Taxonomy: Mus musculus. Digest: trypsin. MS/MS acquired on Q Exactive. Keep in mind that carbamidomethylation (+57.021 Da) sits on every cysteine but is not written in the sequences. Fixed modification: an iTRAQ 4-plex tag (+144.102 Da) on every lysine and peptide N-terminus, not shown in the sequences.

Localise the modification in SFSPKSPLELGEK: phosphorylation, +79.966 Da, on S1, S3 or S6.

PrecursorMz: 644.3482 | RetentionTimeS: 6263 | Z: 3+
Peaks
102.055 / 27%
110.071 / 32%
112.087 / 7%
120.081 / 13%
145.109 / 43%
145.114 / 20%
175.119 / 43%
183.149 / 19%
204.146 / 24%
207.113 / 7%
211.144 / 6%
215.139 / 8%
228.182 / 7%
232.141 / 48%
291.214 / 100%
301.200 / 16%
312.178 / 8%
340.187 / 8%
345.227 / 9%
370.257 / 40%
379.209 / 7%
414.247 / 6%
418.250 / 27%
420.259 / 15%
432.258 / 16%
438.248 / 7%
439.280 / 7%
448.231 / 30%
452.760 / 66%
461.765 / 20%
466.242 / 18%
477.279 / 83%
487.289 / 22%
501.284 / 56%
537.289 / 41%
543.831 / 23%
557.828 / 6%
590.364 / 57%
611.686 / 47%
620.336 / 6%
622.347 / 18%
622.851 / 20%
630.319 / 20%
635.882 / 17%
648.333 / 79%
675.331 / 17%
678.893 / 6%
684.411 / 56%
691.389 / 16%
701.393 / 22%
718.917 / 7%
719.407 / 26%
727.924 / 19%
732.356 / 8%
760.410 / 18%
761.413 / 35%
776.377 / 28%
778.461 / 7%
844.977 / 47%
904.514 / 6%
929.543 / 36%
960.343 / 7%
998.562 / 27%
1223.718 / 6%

A modification at S6 accounts for b5++ at 418.250 and b3 at 466.242, whereas one at S3 does not. Modification at S6 explains b1 at 232.141, b5++ at 418.250 and b3 at 466.242; modification at S1 does not. The site of modification is S6; the peptide is SFSPKS[Phospho]PLELGEK.

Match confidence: high
Peak labels: 102.055 -> Imm-E, 120.081 -> Imm-F, 145.109 -> tag ion, 183.149 -> internal-PL-CO, 204.146 -> a1, 211.144 -> internal-PL, 232.141 -> b1, 291.214 -> y1, 340.187 -> internal-PLE, 370.257 -> internal-PK, 379.209 -> b2, 418.250 -> b5++, 420.259 -> y2, 438.248 -> a3, 448.231 -> b3-H2O, 452.760 -> b6-H3PO4++, 466.242 -> b3, 477.279 -> y3, 501.284 -> b7-H3PO4++, 557.828 -> b8-H3PO4++, 590.364 -> y4, 611.686 -> precursor-H3PO4+++, 622.347 -> b9-H3PO4++, 622.851 -> b9-H3PO4++ iso1, 635.882 -> y9-H3PO4++, 678.893 -> b10-H3PO4++, 684.411 -> y10-H3PO4++, 701.393 -> y5-H2O, 719.407 -> y5, 727.924 -> y11-H3PO4++, 904.514 -> b6-H3PO4, 929.543 -> y7, 998.562 -> y8-H3PO4